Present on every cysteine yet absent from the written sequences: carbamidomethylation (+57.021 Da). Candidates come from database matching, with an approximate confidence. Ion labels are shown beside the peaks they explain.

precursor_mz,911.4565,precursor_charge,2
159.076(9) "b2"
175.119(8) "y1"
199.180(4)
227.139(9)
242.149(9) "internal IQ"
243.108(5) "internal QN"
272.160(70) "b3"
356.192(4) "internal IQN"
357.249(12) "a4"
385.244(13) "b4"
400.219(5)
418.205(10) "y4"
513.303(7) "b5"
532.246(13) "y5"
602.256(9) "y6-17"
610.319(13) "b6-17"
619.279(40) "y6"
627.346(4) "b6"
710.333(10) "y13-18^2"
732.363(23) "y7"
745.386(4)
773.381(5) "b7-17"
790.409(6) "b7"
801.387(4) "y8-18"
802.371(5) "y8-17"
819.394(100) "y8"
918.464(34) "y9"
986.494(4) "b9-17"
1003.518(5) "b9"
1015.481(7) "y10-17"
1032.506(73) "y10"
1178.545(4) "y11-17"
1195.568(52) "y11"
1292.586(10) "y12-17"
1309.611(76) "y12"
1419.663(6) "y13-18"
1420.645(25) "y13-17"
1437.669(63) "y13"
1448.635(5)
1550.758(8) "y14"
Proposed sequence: TGLIQNYNVSLSNGGER
Match confidence: 99%
Mods: none; Molecular formula: C76H124N24O28; Mass error: -1.8 ppm; Explained intensity: 97%; Backbone bonds with an ion: 13 of 16; Protein match: TonB-dependent outer membrane receptor (PBR_2400, D8DUK7); Location: 308-324; Precursor neutral mass: 1820.898 Da; Residues whose order the peaks leave open: T1-G2, G14-E16

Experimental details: The sample derives from Segatella baroniae B14. Sample conditions: strain: B14; material: cells; medium: M2-B. Enzymatic digestion was performed using trypsin. Data were collected with HCD fragmentation on Q Exactive HF.